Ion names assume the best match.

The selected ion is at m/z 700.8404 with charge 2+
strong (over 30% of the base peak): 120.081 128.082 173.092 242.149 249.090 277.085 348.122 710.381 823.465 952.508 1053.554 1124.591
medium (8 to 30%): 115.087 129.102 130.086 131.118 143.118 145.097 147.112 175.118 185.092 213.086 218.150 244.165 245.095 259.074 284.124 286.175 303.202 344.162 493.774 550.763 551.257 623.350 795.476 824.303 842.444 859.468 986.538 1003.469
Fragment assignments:
y(1): 175.118
y(5): 623.350
y(6): 710.381
y(7): 823.465
y(8): 952.508
y(9): 1053.554
y(10): 1124.591
b(2): 277.085
b(3): 348.122
b(2)-CH4SO: 213.086
b(2)-H2O: 259.074
b(3)-CH4SO: 284.124
a(2): 249.090
internal-AT-CO: 145.097
internal-AT: 173.092
F immonium: 120.081
Match: M(+15.99)EATELSSFTIR
Conf.: 0.99
Chemical formula: C59H97N15O22S
Monoisotopic mass: 1399.6653 Da
Error: +0.7 ppm
Matched intensity: 57%
Cleavages seen: 7 of 11
From protein: Transmembrane protein PVRIG (PVRIG, Q6DKI7)
Protein positions: 50-61
Taxon: Homo sapiens
Precursor neutral mass: 1399.666 Da
Order not shown by the fragments: M1-E2, S8-I11

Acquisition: Sample origin: Homo sapiens. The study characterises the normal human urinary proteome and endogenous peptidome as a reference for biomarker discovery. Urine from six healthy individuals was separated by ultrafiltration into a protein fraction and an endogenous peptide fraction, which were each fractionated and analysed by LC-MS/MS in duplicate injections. Experimental condition: material: urine; clinical group: healthy; extract: protein fraction (ultrafiltration retentate, digested); fraction: fraction 3-5; method: LC-MS/MS, Q Exactive. The spectra were recorded with HCD fragmentation.